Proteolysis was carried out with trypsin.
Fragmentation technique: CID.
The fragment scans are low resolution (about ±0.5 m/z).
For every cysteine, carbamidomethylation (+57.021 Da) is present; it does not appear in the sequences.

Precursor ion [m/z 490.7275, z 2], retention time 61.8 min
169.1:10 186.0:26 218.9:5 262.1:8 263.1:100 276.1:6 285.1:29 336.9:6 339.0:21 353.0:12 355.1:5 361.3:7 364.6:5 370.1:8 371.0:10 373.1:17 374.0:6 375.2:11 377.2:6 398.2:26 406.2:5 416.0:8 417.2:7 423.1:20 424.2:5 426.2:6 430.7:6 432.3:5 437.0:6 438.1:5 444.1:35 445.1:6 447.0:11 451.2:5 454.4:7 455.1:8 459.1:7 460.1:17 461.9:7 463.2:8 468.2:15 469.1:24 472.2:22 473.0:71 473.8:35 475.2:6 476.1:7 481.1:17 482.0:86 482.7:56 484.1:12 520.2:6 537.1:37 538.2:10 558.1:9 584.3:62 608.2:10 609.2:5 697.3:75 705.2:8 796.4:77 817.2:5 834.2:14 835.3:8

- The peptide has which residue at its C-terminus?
  Lysine, written K.

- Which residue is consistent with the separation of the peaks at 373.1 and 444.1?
  The residue matching the gap of 71.0 is alanine (A), residue mass 71.0.

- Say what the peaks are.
  y2 +EK = 276.1; y3 +F = 423.1; y4 +N = 537.1; y5 +A = 608.2; b3 +(-17.03)-QFN = 373.1; b4 +A = 444.1; b5 +N = 558.1; b6 +F = 705.2; b7 +E = 834.2; y4-NH3 = 520.2; b3-H2O = 355.1; b7-NH3 = 817.2; precursor-H2O(2+) = 482.0; precursor-NH3(2+) = 482.7; y3 13C = 424.2; b4 13C = 445.1; y4 13C = 538.2; y5 13C = 609.2; b7 13C = 835.3

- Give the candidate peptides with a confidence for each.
  (-17.03)-QFNANFEK (very high, 99%)